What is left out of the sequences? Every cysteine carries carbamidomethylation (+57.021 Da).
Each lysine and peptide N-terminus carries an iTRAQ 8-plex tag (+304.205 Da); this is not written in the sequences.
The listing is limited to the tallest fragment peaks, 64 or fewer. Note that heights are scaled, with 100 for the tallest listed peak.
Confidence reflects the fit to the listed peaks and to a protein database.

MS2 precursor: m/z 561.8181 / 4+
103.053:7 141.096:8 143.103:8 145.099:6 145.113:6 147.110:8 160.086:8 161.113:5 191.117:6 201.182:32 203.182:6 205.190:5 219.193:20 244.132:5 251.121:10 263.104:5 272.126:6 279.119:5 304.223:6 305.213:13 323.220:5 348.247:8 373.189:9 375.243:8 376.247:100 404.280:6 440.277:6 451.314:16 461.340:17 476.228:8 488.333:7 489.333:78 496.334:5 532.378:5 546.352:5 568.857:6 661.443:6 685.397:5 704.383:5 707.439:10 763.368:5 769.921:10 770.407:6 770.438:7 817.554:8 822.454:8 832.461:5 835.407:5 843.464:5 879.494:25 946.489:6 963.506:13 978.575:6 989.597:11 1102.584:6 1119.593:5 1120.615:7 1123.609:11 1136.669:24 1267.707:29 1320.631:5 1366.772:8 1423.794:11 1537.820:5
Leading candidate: ALAFNGVMFGDRPLK (highly likely, 90%)
Intensity explained: 48%
Backbone bonds with an ion: 11 of 14
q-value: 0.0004
Species: Mus musculus
Precursor neutral mass: 2243.243 Da
Fragment ions:
103.053 7 ?
141.096 8 ?
143.103 8 ?
145.099 6 ?
145.113 6 ?
147.110 8 ?
160.086 8 ?
161.113 5 ?
191.117 6 ?
201.182 32 ?
203.182 6 ?
205.190 5 ?
219.193 20 ?
244.132 5 ?
251.121 10 ?
263.104 5 ?
272.126 6 ?
279.119 5 ?
304.223 6 ?
305.213 13 tag ion
323.220 5 ?
348.247 8 a1
373.189 9 ?
375.243 8 ?
376.247 100 b1
404.280 6 ?
440.277 6 ?
451.314 16 y1
461.340 17 a2
476.228 8 ?
488.333 7 ?
489.333 78 b2
496.334 5 ?
532.378 5 a3
546.352 5 ?
568.857 6 ?
661.443 6 y3
685.397 5 ?
704.383 5 ?
707.439 10 b4
763.368 5 ?
769.921 10 ?
770.407 6 ?
770.438 7 ?
817.554 8 y4
822.454 8 ?
832.461 5 ?
835.407 5 ?
843.464 5 ?
879.494 25 ?
946.489 6 ?
963.506 13 ?
978.575 6 ?
989.597 11 y6
1102.584 6 ?
1119.593 5 ?
1120.615 7 ?
1123.609 11 ?
1136.669 24 y7
1267.707 29 y8
1320.631 5 ?
1366.772 8 y9
1423.794 11 y10
1537.820 5 y11

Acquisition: The sample is from Mus musculus. The sample: material: cultured fibroblast cells; time: 24 h treatment; medium: DMEM with 10% fetal bovine serum; mixed in run: normal NIH-3T3 and Ras-transformed NIH-3T3 cells treated with vehicle (DMSO), geldanamycin, PU-H71 or pochoxime A. Proteins were cut into peptides with trypsin. The spectra were recorded on TripleTOF 5600.